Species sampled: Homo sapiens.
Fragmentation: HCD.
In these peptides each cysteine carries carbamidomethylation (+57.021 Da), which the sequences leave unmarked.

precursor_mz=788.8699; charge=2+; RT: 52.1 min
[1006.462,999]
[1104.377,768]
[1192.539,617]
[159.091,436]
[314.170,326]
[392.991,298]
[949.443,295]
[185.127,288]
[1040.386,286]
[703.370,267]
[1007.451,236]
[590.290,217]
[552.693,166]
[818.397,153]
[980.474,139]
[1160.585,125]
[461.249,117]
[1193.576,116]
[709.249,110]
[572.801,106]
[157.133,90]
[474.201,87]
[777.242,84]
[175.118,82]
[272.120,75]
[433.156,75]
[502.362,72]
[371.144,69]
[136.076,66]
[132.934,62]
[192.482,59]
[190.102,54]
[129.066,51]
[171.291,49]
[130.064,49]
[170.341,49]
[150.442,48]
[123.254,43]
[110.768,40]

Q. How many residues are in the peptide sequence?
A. It contains 14 residues.

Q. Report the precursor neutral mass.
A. 1575.725 Da = 2 × (m/z − 1.00728).

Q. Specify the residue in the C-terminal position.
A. It is arginine (R).

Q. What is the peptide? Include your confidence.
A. LAEAWGMDIEATNR
Reliability: 90%

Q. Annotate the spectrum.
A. [(1006.462, "y9+"), (1192.539, "y10+"), (159.091, "immonium W"), (314.170, "b3+"), (949.443, "y8+"), (185.127, "b2+"), (703.370, "y6+"), (590.290, "y5+"), (818.397, "y7+"), (461.249, "y4+"), (157.133, "a2+"), (175.118, "y1+")]

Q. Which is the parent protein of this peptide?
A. Ankyrin repeat domain-containing protein 16 (ANKRD16, Q6P6B7), residues 56 to 69.

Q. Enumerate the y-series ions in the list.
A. y1, y4, y5, y6, y7, y8, y9 and y10.

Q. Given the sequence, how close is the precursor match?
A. m/z calculated: 788.8748. Resulting error: -6.3 ppm.